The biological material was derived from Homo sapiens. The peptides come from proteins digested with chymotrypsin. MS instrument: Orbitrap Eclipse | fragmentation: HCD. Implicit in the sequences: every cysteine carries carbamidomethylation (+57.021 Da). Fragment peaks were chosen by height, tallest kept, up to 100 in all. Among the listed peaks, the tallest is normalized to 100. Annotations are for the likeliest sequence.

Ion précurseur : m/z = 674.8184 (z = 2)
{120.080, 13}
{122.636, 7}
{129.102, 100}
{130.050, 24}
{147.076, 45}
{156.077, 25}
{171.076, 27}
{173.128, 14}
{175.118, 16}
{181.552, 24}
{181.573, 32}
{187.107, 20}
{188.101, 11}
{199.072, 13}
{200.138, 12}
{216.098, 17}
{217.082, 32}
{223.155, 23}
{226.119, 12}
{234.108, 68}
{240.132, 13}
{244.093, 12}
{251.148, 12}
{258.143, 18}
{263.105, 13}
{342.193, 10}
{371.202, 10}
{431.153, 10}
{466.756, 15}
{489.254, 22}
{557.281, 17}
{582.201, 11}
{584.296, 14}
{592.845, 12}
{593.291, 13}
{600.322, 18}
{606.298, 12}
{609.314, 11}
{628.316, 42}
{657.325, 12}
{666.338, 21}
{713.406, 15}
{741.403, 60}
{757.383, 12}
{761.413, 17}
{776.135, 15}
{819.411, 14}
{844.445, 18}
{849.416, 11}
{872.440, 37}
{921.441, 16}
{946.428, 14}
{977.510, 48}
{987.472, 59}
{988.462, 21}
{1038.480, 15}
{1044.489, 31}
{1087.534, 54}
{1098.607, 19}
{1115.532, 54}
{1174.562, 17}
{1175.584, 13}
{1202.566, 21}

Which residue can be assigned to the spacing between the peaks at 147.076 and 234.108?
The distance between the peaks is 87.032, which fits the residue mass of serine (S), 87.032.

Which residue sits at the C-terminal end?
The residue is glutamine (Q).

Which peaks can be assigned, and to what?
y1-NH3 130.050
y1 147.076
y2-H2O 216.098
y2-NH3 217.082
y2 234.108
internal-DGA 244.093
b8^2+ 371.202
b6 557.281
a7 600.322
b7 628.316
a8 713.406
b8 741.403
a9 844.445
b9 872.440
b10 987.472
b11 1044.489
a12 1087.534
b12 1115.532
a13 1174.562
b13 1202.566

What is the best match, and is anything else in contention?
RGTAGNALMDGASQ [almost certain, 99%]

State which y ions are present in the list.
y1 and y2.

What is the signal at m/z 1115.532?
The signal at m/z 1115.532 corresponds to b12, namely the first 12 residues (RGTAGNALMDGA), charge 1+.

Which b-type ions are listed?
b6, b7, b8, b9, b10, b11, b12 and b13.